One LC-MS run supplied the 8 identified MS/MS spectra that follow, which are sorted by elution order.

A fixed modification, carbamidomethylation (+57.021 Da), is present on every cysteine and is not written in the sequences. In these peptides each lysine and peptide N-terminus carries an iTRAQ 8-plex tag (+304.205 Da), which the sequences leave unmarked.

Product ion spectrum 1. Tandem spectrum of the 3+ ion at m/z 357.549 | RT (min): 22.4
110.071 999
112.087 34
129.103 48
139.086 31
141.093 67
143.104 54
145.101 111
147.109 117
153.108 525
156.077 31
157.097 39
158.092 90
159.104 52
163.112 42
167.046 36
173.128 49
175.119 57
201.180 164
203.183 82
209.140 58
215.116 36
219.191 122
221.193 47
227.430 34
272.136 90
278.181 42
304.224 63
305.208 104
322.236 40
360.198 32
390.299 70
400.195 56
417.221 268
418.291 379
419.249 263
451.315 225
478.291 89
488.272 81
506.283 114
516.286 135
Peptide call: LHVGAGGR, 98%
Theoretical neutral mass: 1069.6299 Da; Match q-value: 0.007
Peak labels:
110.071 999 imm(H)
112.087 34 imm(R-NH3)
129.103 48 int(VG-CO)
139.086 31 ?
141.093 67 ?
143.104 54 ?
145.101 111 ?
147.109 117 ?
153.108 525 ?
156.077 31 ?
157.097 39 int(VG)
158.092 90 y1-NH3
159.104 52 ?
163.112 42 ?
167.046 36 ?
173.128 49 ?
175.119 57 y1
201.180 164 ?
203.183 82 ?
209.140 58 ?
215.116 36 y2-NH3
219.191 122 ?
221.193 47 ?
227.430 34 ?
272.136 90 y3-NH3
278.181 42 b2++
304.224 63 ?
305.208 104 ?
322.236 40 ?
360.198 32 y4
390.299 70 a1
400.195 56 y5-NH3
417.221 268 y5
418.291 379 b1
419.249 263 ?
451.315 225 ?
478.291 89 ?
488.272 81 ?
506.283 114 ?
516.286 135 y6

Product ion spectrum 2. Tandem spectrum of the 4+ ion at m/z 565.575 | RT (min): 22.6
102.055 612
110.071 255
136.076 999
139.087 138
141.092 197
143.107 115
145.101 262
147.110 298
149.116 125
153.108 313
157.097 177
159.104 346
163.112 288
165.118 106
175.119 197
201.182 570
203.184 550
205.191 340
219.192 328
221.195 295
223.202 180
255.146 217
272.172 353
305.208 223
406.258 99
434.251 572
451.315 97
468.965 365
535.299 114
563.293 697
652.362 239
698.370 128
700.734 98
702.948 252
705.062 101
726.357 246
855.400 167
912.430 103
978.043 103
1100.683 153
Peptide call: EEYEGPNKKPR, 99%
Theoretical neutral mass: 2258.2787 Da; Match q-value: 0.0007
Peak labels:
102.055 612 imm(E)
110.071 255 ?
136.076 999 imm(Y)
139.087 138 ?
141.092 197 ?
143.107 115 ?
145.101 262 ?
147.110 298 ?
149.116 125 ?
153.108 313 ?
157.097 177 ?
159.104 346 ?
163.112 288 ?
165.118 106 ?
175.119 197 y1
201.182 570 ?
203.184 550 ?
205.191 340 ?
219.192 328 ?
221.195 295 ?
223.202 180 ?
255.146 217 y2-NH3
272.172 353 y2
305.208 223 ?
406.258 99 a1
434.251 572 b1
451.315 97 ?
468.965 365 y7+++
535.299 114 a2
563.293 697 b2
652.362 239 ?
698.370 128 a3
700.734 98 ?
702.948 252 y7++
705.062 101 ?
726.357 246 b3
855.400 167 b4
912.430 103 b5
978.043 103 ?
1100.683 153 ?

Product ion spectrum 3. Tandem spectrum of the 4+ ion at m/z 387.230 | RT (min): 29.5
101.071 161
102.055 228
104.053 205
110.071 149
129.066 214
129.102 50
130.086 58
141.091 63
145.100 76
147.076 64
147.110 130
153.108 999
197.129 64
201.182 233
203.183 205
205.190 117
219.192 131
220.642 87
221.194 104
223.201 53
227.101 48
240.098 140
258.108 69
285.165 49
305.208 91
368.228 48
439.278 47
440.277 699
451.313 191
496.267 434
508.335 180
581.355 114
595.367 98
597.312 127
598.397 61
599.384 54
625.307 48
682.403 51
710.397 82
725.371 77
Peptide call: LYEQLSGK, 90%
Theoretical neutral mass: 1544.9024 Da; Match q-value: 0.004
Peak labels:
101.071 161 imm(Q)
102.055 228 imm(E)
104.053 205 ?
110.071 149 ?
129.066 214 ?
129.102 50 ?
130.086 58 ?
141.091 63 ?
145.100 76 ?
147.076 64 ?
147.110 130 ?
153.108 999 ?
197.129 64 ?
201.182 233 ?
203.183 205 ?
205.190 117 ?
219.192 131 ?
220.642 87 ?
221.194 104 ?
223.201 53 ?
227.101 48 ?
240.098 140 ?
258.108 69 ?
285.165 49 ?
305.208 91 intact tag
368.228 48 ?
439.278 47 ?
440.277 699 ?
451.313 191 y1
496.267 434 ?
508.335 180 y2
581.355 114 b2
595.367 98 y3
597.312 127 ?
598.397 61 ?
599.384 54 ?
625.307 48 ?
682.403 51 a3
710.397 82 b3
725.371 77 ?

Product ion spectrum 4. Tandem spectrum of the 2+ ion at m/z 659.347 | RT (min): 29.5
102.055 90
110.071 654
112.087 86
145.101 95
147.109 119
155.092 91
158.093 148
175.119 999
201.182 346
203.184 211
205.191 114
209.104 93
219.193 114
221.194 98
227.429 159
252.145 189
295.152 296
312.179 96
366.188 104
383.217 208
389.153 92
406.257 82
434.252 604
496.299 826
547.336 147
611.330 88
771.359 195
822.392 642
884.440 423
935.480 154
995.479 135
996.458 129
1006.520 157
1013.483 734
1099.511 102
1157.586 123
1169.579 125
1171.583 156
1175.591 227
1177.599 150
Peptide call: ELCDIAHR, 99%
Theoretical neutral mass: 1316.6814 Da; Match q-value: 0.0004
Peak labels:
102.055 90 imm(E)
110.071 654 imm(H)
112.087 86 imm(R-NH3)
145.101 95 ?
147.109 119 ?
155.092 91 ?
158.093 148 y1-NH3
175.119 999 y1
201.182 346 ?
203.184 211 ?
205.191 114 ?
209.104 93 int(AH)
219.193 114 ?
221.194 98 ?
227.429 159 ?
252.145 189 ?
295.152 296 y2-NH3
312.179 96 y2
366.188 104 y3-NH3
383.217 208 y3
389.153 92 ?
406.257 82 a1
434.252 604 b1
496.299 826 y4
547.336 147 b2
611.330 88 y5
771.359 195 y6
822.392 642 b4
884.440 423 y7
935.480 154 b5
995.479 135 ?
996.458 129 ?
1006.520 157 b6
1013.483 734 ?
1099.511 102 ?
1157.586 123 ?
1169.579 125 ?
1171.583 156 ?
1175.591 227 ?
1177.599 150 ?

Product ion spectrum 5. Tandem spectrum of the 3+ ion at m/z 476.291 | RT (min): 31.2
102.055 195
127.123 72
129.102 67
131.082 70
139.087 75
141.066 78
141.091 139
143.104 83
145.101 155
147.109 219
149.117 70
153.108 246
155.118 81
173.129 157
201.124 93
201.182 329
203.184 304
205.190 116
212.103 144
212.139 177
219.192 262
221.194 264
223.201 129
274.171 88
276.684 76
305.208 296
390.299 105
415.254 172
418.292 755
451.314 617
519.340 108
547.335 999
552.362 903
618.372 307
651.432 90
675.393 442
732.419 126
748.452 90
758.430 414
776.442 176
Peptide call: LEAGTVTK, 99%
Theoretical neutral mass: 1425.8653 Da; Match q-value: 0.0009
Peak labels:
102.055 195 imm(E)
127.123 72 ?
129.102 67 ?
131.082 70 ?
139.087 75 ?
141.066 78 ?
141.091 139 ?
143.104 83 ?
145.101 155 ?
147.109 219 ?
149.117 70 ?
153.108 246 ?
155.118 81 ?
173.129 157 ?
201.124 93 ?
201.182 329 ?
203.184 304 ?
205.190 116 ?
212.103 144 ?
212.139 177 ?
219.192 262 ?
221.194 264 ?
223.201 129 ?
274.171 88 ?
276.684 76 y2++
305.208 296 intact tag
390.299 105 a1
415.254 172 ?
418.292 755 b1
451.314 617 y1
519.340 108 a2
547.335 999 b2
552.362 903 y2
618.372 307 b3
651.432 90 y3
675.393 442 b4
732.419 126 ?
748.452 90 ?
758.430 414 b5-H2O
776.442 176 b5

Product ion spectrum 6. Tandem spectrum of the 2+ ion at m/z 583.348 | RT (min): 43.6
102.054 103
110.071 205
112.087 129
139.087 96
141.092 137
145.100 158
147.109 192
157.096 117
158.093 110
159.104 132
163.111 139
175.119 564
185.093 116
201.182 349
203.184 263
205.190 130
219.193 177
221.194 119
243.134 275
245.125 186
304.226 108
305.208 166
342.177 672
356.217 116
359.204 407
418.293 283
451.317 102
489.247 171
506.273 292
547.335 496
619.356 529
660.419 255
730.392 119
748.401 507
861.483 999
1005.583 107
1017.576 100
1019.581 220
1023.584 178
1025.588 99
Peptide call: IEIFPSR, 99%
Theoretical neutral mass: 1164.6810 Da; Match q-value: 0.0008
Peak labels:
102.054 103 imm(E)
110.071 205 ?
112.087 129 imm(R-NH3)
139.087 96 ?
141.092 137 ?
145.100 158 ?
147.109 192 ?
157.096 117 int(PS-CO)
158.093 110 y1-NH3
159.104 132 ?
163.111 139 ?
175.119 564 y1
185.093 116 int(PS)
201.182 349 ?
203.184 263 ?
205.190 130 ?
219.193 177 ?
221.194 119 ?
243.134 275 int(EI)
245.125 186 y2-NH3
304.226 108 ?
305.208 166 ?
342.177 672 y3-NH3
356.217 116 ?
359.204 407 y3
418.293 283 b1
451.317 102 ?
489.247 171 y4-NH3
506.273 292 y4
547.335 496 b2
619.356 529 y5
660.419 255 b3
730.392 119 y6-H2O
748.401 507 y6
861.483 999 ?
1005.583 107 ?
1017.576 100 ?
1019.581 220 ?
1023.584 178 ?
1025.588 99 ?

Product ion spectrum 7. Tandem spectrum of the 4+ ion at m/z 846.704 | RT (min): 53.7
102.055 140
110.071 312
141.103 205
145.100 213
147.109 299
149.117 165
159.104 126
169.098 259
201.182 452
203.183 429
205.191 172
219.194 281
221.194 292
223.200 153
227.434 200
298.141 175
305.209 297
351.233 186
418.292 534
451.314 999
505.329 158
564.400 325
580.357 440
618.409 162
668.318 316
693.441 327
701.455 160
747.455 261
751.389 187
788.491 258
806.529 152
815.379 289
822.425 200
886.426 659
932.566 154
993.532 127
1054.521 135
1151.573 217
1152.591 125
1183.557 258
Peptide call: SM(ox)EFAPAEGAGTQDASRPLEVLLLEK, 90%
Theoretical neutral mass: 3382.7904 Da; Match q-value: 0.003
Peak labels:
102.055 140 imm(E)
110.071 312 ?
141.103 205 ?
145.100 213 ?
147.109 299 ?
149.117 165 ?
159.104 126 ?
169.098 259 ?
201.182 452 ?
203.183 429 ?
205.191 172 ?
219.194 281 ?
221.194 292 ?
223.200 153 ?
227.434 200 ?
298.141 175 int(PAE)
305.209 297 intact tag
351.233 186 ?
418.292 534 ?
451.314 999 y1
505.329 158 y10+++
564.400 325 ?
580.357 440 y2
618.409 162 ?
668.318 316 b3
693.441 327 y3
701.455 160 ?
747.455 261 ?
751.389 187 b4-CH4SO
788.491 258 ?
806.529 152 y4
815.379 289 b4
822.425 200 b5-CH4SO
886.426 659 b5
932.566 154 ?
993.532 127 ?
1054.521 135 b7
1151.573 217 ?
1152.591 125 ?
1183.557 258 b8

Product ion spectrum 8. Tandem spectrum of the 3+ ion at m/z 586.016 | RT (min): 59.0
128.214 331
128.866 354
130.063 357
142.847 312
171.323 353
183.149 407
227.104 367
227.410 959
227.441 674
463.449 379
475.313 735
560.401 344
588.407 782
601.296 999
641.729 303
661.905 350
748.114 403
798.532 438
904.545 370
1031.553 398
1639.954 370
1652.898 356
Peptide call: LGLPLLLMPEEAR, 90%
Theoretical neutral mass: 1755.0271 Da; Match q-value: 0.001
Peak labels:
128.214 331 ?
128.866 354 ?
130.063 357 ?
142.847 312 ?
171.323 353 ?
183.149 407 ?
227.104 367 ?
227.410 959 ?
227.441 674 ?
463.449 379 ?
475.313 735 b2
560.401 344 a3
588.407 782 b3
601.296 999 y5
641.729 303 ?
661.905 350 ?
748.114 403 ?
798.532 438 b5
904.545 370 ?
1031.553 398 ?
1639.954 370 ?
1652.898 356 ?

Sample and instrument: Sample species: Capra hircus. Recorded for this sample: strain: Anhui white goat; material: ovary; itraq mix: prepubertal and pubertal ovaries. The sample was digested using trypsin. Which instrument? Q Exactive HF.